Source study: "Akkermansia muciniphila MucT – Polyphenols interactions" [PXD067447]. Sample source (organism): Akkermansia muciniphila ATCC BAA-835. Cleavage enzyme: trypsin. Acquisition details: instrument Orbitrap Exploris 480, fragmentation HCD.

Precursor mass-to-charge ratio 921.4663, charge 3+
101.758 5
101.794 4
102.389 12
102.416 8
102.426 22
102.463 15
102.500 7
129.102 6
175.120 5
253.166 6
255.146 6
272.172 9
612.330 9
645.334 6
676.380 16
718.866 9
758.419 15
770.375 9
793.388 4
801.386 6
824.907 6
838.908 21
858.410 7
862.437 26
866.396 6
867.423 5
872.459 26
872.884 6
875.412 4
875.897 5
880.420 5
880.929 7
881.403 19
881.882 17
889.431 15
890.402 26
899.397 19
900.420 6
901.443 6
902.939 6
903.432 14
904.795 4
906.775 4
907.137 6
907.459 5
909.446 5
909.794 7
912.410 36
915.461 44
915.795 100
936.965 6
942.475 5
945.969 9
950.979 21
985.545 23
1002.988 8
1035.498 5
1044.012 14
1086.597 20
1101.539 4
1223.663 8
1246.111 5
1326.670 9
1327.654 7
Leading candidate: LRYKDADGKNQFCHTLNGSGTALPR [99%]
Formula: C118H188N38O37S
Calculated monoisotopic mass: 2761.3718 Da
Mass error: +1.9 ppm
Explained intensity: 62%
Cleavages seen: 14 of 24
Organism: Akkermansia muciniphila
Stretches of unproven order: L1-K4, A6-D7, G8-K9, G18-L23
Ion assignments:
101.758 5 unassigned
101.794 4 unassigned
102.389 12 unassigned
102.416 8 unassigned
102.426 22 unassigned
102.463 15 unassigned
102.500 7 unassigned
129.102 6 unassigned
175.120 5 y1
253.166 6 b2-NH3
255.146 6 y2-NH3
272.172 9 y2
612.330 9 y12++
645.334 6 b11++
676.380 16 b5
718.866 9 b12++
758.419 15 y8
770.375 9 b13++
793.388 4 unassigned
801.386 6 y15++
824.907 6 unassigned
838.908 21 b14++
858.410 7 y16++
862.437 26 b7
866.396 6 unassigned
867.423 5 unassigned
872.459 26 y9
872.884 6 unassigned
875.412 4 unassigned
875.897 5 unassigned
880.420 5 b15-H2O++
880.929 7 b15-NH3++
881.403 19 unassigned
881.882 17 unassigned
889.431 15 b15++
890.402 26 unassigned
899.397 19 unassigned
900.420 6 unassigned
901.443 6 b8-H2O
902.939 6 unassigned
903.432 14 unassigned
904.795 4 unassigned
906.775 4 unassigned
907.137 6 unassigned
907.459 5 unassigned
909.446 5 unassigned
909.794 7 unassigned
912.410 36 unassigned
915.461 44 precursor-H2O+++
915.795 100 precursor-NH3+++
936.965 6 b16-H2O++
942.475 5 y18-NH3++
945.969 9 b16++
950.979 21 y18++
985.545 23 y10
1002.988 8 b17++
1035.498 5 y20-NH3++
1044.012 14 y20++
1086.597 20 y11
1101.539 4 y21++
1223.663 8 y12
1246.111 5 b23++
1326.670 9 y13
1327.654 7 unassigned